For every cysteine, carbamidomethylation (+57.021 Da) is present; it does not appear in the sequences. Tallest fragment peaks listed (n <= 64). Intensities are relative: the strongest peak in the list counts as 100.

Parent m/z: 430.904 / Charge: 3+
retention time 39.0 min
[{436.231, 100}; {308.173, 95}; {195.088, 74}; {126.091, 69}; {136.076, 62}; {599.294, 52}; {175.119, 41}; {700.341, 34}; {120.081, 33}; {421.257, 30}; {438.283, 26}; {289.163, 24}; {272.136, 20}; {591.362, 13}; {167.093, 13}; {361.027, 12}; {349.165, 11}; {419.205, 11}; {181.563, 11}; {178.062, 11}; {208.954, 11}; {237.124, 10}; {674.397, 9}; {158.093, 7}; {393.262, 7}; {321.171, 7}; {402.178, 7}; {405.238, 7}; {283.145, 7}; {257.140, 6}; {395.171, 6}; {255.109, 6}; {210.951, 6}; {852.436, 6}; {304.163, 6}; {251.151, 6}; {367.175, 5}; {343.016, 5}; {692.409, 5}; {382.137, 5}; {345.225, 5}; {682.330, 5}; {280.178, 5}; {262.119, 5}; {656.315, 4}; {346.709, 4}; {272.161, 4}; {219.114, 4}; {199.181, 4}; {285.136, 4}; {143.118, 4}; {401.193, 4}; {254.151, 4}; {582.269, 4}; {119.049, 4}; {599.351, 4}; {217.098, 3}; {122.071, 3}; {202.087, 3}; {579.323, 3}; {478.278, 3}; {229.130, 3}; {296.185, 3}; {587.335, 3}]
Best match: GHIIK(ac)TYFNR (prob. 0.99)
PTMs: acetylation on K5
Formula: C60H91N17O15
Calculated monoisotopic mass: 1289.6881 Da
Matched intensity: 77%
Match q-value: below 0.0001
Source protein: Probable oxidoreductase AIM17 (AIM17, P23180)
Residues: 35-44
Precursor neutral mass: 1289.690 Da
Residues whose order the peaks leave open: G1-H2
Interpreted peaks:
120.081 → immonium F
126.091 → immonium K(ac)-NH3
136.076 → immonium Y
143.118 → immonium K(ac)
158.093 → y1-NH3+
167.093 → a2+
175.119 → y1+
195.088 → b2+
251.151 → int HI
254.151 → int K(ac)T-H2O
262.119 → int FN
272.136 → y2-NH3+
272.161 → int K(ac)T
280.178 → a3+
289.163 → y2+
296.185 → b5++
308.173 → b3+
346.709 → b6++
393.262 → a4+
419.205 → y3-NH3+
421.257 → b4+
436.231 → y3+
582.269 → y4-NH3+
591.362 → b5+
599.294 → y4+
674.397 → b6-H2O+
682.330 → y5-H2O+
692.409 → b6+
700.341 → y5+
852.436 → y6-H2O+

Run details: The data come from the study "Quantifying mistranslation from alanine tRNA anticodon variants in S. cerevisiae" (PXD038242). The sample comes from Saccharomyces cerevisiae. Conditions of this sample: material: cells; medium: medium lacking leucine and uracil. Proteins were proteolysed with trypsin. The fragmentation method was HCD, and the measurements were made on Orbitrap Eclipse.